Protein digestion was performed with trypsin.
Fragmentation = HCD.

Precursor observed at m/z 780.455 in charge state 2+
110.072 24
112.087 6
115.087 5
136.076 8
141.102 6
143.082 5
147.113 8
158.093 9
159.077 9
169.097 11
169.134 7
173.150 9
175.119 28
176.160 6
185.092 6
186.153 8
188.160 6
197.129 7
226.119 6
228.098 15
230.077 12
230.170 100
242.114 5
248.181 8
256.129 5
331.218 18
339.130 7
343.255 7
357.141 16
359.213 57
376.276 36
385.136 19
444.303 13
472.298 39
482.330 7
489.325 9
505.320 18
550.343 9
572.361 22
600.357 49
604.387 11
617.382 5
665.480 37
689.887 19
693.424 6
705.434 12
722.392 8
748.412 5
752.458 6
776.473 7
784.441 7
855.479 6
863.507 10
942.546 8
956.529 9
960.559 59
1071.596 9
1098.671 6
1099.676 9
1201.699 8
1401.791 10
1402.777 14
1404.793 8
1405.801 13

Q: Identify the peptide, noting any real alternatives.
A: (tmt)-ELQPSATVEK(tmt) (confidence 0.99)

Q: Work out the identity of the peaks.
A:
  159.077 int(SA)
  185.092 int(PS)
  226.119 int(QP)
  230.170 cleaved tag
  256.129 int(PSA)
  331.218 a1
  359.213 b1
  376.276 y1
  444.303 a2
  472.298 b2
  505.320 y2
  572.361 a3
  600.357 b3
  604.387 y3
  705.434 y4
  776.473 y5
  784.441 b5
  855.479 b6
  863.507 y6
  942.546 y7-H2O
  956.529 b7
  960.559 y7
  1071.596 y8-NH3
  1201.699 y9

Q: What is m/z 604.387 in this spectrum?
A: The signal at m/z 604.387 corresponds to y3, namely the last 3 residues (VEK), charge 1+.

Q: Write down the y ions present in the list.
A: y1, y2, y3, y4, y5, y6, y7 and y9.